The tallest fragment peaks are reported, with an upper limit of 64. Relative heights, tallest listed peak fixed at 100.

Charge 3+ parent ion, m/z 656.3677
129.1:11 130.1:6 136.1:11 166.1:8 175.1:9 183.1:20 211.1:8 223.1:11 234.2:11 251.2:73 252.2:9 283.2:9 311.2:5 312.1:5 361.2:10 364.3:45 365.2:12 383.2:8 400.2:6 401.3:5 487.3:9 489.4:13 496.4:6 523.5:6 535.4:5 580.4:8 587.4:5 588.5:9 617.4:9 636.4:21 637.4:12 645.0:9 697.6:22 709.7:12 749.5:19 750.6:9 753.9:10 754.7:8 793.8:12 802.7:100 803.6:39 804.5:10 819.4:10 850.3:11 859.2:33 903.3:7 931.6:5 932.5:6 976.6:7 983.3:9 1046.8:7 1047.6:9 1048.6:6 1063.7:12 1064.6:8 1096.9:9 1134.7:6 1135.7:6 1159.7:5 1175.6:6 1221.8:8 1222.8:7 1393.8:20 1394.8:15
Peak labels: 802.7: y_14 2+ | 251.2: b_2 | 364.3: b_3 | 859.2: y_15 2+ | 697.6: y_12 2+ | 636.4: y_4 | 1393.8: y_12 | 749.5: y_5 | 1394.8: y_12 iso1 | 489.4: y_3 | 1063.7: y_8 | 365.2: b_3 iso1 | 637.4: y_4 iso1 | 223.1: a_2 | 850.3: y_15-H2O 2+ | 361.2: y_2 | 753.9: y_13 2+ | 175.1: y_1 | 750.6: y_5 iso1 | 487.3: b_10-H2O 2+ | 1221.8: y_10 | 1064.6: y_8 iso1 | 1222.8: y_10 iso1 | 976.6: y_7 | 1134.7: y_9 | 523.5: y_8-H2O 2+ | 496.4: b_10 2+ | 535.4: y_14 3+
First choice: LHLPIGDSASNLLFKWR, probability 0.99
Mods: none
Formula: C92H143N25O23
Calculated mass: 1966.0789 Da
Error: +1.2 ppm
Matched intensity: 61%
Bonds covered: 13 of 16
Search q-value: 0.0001
Protein's organism: Homo sapiens
Order not fixed by the main ion series: L1-H2, G6-D7, N11-L12

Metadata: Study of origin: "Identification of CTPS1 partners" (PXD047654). Sample organism: Homo sapiens. Experimental condition: strain: HEK293T; material: cells; extract: GFP-Trap immunoprecipitate, on-bead tryptic digest. Enzyme: trypsin. Run on Orbitrap Fusion, fragmented with HCD. Fragment tolerance: 0.5 m/z.